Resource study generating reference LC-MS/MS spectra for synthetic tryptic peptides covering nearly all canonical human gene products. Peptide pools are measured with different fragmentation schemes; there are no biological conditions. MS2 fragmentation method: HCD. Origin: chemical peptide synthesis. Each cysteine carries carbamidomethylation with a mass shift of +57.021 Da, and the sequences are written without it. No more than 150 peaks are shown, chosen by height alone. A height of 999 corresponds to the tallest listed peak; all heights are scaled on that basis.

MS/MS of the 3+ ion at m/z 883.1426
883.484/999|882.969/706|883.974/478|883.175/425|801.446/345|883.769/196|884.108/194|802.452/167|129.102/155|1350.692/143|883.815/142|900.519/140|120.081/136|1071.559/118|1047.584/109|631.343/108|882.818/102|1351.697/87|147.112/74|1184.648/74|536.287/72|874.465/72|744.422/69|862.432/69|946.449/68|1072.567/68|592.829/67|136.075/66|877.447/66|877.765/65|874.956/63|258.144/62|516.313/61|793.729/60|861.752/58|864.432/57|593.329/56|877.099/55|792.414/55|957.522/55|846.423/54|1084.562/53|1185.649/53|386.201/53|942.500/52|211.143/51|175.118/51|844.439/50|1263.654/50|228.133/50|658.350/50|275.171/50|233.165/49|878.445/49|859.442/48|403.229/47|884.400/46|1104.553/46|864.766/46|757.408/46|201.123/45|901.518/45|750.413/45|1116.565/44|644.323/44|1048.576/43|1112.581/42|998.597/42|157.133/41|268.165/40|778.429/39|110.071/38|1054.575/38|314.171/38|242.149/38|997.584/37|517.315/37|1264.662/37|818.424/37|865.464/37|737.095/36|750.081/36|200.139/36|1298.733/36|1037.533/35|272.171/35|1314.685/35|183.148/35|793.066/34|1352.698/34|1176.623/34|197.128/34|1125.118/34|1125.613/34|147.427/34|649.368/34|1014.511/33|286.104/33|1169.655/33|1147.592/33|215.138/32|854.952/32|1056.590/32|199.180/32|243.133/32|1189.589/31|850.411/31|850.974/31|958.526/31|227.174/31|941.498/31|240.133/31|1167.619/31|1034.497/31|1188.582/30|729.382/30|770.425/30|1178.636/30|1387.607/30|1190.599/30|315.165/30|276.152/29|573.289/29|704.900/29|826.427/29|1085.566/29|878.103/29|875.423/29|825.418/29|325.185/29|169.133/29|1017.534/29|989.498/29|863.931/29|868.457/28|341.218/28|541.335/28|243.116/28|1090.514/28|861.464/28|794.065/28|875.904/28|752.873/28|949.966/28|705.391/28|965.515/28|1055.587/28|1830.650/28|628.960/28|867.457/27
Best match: ALKSEDLSINLISSEFVGLDIQQK
Chance of being right: 99%
Molecular formula: C117H195N29O40; Theoretical neutral mass: 2646.4116 Da; Precursor mass error: -2.1 ppm; Measured neutral mass: 2646.406 Da
Ion assignments:
| m/z | ion |
|---|---|
| 120.081 | immonium F |
| 129.102 | y1-H2O |
| 147.112 | y1 |
| 157.133 | a2 |
| 199.180 | internal LI-CO |
| 200.139 | internal IN-CO |
| 201.123 | internal LS |
| 227.174 | internal LI |
| 228.133 | internal IN |
| 242.149 | internal IQ |
| 258.144 | y2-NH3 |
| 275.171 | y2 |
| 315.165 | internal SIN |
| 341.218 | internal INL |
| 386.201 | y3-NH3 |
| 403.229 | y3 |
| 516.313 | y4 |
| 517.315 | y4 M+1 |
| 536.287 | b10(2+) |
| 592.829 | b11(2+) |
| 593.329 | b11(2+) M+1 |
| 631.343 | y5 |
| 644.323 | b6 |
| 649.368 | b12(2+) |
| 744.422 | y6 |
| 757.408 | b7 |
| 792.414 | b15-NH3(2+) |
| 801.446 | y7 |
| 802.452 | y7 M+1 |
| 826.427 | b8-H2O |
| 844.439 | b8 |
| 874.465 | b16(2+) |
| 900.519 | y8 |
| 901.518 | y8 M+1 |
| 957.522 | b9 |
| 958.526 | b9 M+1 |
| 1047.584 | y9 |
| 1071.559 | b10 |
| 1072.567 | b10 M+1 |
| 1167.619 | b11-NH3 |
| 1176.623 | y10 |
| 1184.648 | b11 |
| 1185.649 | b11 M+1 |
| 1263.654 | y11 |
| 1264.662 | y11 M+1 |
| 1350.692 | y12 |
| 1351.697 | y12 M+1 |
| 1352.698 | y12 M+2 |